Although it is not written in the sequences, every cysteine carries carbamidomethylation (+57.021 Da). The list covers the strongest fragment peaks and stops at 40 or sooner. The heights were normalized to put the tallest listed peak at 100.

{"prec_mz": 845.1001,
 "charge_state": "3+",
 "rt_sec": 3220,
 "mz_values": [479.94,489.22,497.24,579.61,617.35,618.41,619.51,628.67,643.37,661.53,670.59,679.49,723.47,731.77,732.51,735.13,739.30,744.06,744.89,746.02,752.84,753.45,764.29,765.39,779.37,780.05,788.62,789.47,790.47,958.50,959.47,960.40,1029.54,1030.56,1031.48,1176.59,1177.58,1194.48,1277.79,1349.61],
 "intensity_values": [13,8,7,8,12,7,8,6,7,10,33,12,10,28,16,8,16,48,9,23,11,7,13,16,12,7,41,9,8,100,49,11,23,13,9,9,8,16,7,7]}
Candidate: [Delta:H(2)C(2)]-VETGTM[Oxidation]KPGDVVTFAPANVTTEVK
Confidence in the match: 35%
Neutral mass: 2532.278 Da
Matched peaks:
958.50 y9
479.94 y9²⁺
1029.54 y10
1176.59 y11
1277.79 y12
628.67 b12²⁺
679.49 b13²⁺
752.84 b14²⁺
788.62 b15²⁺
1194.48 b23²⁺
497.24 b5-NH3
643.37 b6-H2O
670.59 b13-H2O²⁺
744.06 b14-H2O²⁺
779.37 b15-H2O²⁺
959.47 y9 iso1
1030.56 y10 iso1
1177.58 y11 iso1

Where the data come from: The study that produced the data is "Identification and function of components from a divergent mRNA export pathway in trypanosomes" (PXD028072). Sample organism: Trypanosoma cruzi Dm28c. The sample: strain: Dm28c; genotype: wild type. Proteolysis was carried out with trypsin. Instrument: LTQ Orbitrap XL ETD. Fragments were measured at unit resolution, so match them within 0.5 m/z.